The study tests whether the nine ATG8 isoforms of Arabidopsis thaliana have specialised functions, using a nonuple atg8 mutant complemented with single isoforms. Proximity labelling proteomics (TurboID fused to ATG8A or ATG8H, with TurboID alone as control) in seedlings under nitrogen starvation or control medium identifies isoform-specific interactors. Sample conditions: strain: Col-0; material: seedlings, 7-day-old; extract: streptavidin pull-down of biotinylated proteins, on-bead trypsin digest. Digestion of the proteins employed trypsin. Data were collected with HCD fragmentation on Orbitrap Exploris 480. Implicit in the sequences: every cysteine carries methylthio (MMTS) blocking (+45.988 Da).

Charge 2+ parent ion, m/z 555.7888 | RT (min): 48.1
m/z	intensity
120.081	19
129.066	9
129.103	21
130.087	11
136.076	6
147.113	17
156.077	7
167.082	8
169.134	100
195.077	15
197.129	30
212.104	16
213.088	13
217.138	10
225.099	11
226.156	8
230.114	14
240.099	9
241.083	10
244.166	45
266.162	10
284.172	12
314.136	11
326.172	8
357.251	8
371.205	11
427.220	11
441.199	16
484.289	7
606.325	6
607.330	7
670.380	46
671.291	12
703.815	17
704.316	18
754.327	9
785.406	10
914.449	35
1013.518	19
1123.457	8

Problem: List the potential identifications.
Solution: PVEDPSELPK
How sure: near certain, 99%
Also possible: none

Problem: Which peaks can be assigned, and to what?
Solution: y1-H2O at 129.103 | y1-NH3 at 130.087 | y1 at 147.113 | a2 at 169.134 | b2 at 197.129 | internal DP at 213.088 | y2-H2O at 226.156 | y2 at 244.166 | internal PSE at 314.136 | b3 at 326.172 | y3 at 357.251 | internal PSEL at 427.220 | b4 at 441.199 | y6 at 670.380 | b7 at 754.327 | y7 at 785.406 | y8 at 914.449 | y9 at 1013.518